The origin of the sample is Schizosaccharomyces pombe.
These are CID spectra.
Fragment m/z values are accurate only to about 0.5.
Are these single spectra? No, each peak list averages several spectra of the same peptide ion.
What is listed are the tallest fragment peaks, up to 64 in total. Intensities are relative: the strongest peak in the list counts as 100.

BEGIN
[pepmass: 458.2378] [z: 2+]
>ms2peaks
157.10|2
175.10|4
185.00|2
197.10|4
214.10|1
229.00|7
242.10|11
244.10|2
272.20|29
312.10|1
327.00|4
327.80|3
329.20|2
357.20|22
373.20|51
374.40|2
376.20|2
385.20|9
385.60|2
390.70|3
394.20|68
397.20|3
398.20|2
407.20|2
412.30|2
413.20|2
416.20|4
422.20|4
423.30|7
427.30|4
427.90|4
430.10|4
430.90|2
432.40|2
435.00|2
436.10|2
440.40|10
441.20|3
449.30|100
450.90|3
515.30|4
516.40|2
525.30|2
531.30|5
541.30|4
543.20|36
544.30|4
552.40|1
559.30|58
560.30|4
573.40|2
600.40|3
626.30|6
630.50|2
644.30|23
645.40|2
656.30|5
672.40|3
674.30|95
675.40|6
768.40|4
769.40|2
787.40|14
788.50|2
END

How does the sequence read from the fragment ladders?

With a charge of 2+, the precursor at m/z 458.2378 amounts to 914.461 Da as a neutral molecule.

y series, read from the C-terminus, beginning at water plus a proton (19.018):
y1 175.10: +156.08 = R
y2 272.20: +97.10 = P
y3 373.20: +101.00 = T
y4 559.30: +186.10 = W
y5 674.30: +115.00 = D
y6 787.40: +113.10 = L/I
From the last y ion to the intact peptide (MH+): 128.07 = a gap that may be K/Q, or A + G (this step gives no order)

b series, N-terminal residue first, counted from a proton (1.007):
b? 242.10: +241.09 = a gap that may be K/Q + L/I (this step gives no order)
b? 357.20: +115.10 = D
b? 543.20: +186.00 = W
b? 644.30: +101.10 = T
From the final b ion to the full peptide (MH+, water subtracted): 253.16 = a gap that may be P + R (this step gives no order)

These steps get as far as (128.07 Da)LDWTPR, leaving the gaps open. L stands for leucine or isoleucine, which have the same mass.

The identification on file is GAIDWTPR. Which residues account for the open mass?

The gap of 128.07 is GA, calculated 128.059.
Total: 914.461 Da calculated, 914.461 Da from the precursor.

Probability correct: 0.99
Fragment assignments: {"y(1)": 175.10, "b(3)": 242.10, "y(2)": 272.20, "b(4)": 357.20, "y(3)": 373.20, "y(3) M+1": 374.40, "y(6)-H2O++": 385.20, "y(6)++": 394.20, "precursor-H2O++": 449.30, "a(5)": 515.30, "b(5)-H2O": 525.30, "y(4)-H2O": 541.30, "b(5)": 543.20, "b(5) M+1": 544.30, "y(4)": 559.30, "y(4) M+1": 560.30, "b(6)-H2O": 626.30, "b(6)": 644.30, "b(6) M+1": 645.40, "y(5)-H2O": 656.30, "y(5)": 674.30, "y(5) M+1": 675.40, "y(6)": 787.40, "y(6) M+1": 788.50}